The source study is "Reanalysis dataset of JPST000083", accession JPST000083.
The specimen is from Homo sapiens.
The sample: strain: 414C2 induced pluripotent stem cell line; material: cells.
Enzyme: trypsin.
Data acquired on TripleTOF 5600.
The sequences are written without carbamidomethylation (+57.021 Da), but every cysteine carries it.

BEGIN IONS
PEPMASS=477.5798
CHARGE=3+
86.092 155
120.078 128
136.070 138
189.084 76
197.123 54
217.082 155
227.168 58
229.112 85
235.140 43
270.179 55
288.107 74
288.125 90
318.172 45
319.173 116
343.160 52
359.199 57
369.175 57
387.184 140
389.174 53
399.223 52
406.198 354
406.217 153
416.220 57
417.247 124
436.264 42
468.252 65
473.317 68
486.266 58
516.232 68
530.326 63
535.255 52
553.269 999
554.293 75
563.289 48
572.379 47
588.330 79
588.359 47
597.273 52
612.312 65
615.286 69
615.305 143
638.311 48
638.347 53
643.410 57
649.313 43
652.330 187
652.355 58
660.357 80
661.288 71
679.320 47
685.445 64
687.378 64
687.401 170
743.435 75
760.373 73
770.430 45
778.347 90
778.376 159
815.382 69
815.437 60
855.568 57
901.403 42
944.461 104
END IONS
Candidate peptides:
1) DTEDVPMILVGNK | 0.90
PTMs: none
Monoisotopic mass: 1429.7123 Da
Precursor mass error: +3.7 ppm
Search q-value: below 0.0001
Organism: Homo sapiens
Measured neutral mass: 1429.718 Da
Order not shown by the fragments: D1-T2, E3-V5, P6-M7, G11-K13
Peaks accounted for: a2 (189.084), b2 (217.082), y3 (318.172), y4 (417.247), y8^2 (436.264), y5 (530.326), y6 (643.410), b8 (901.403)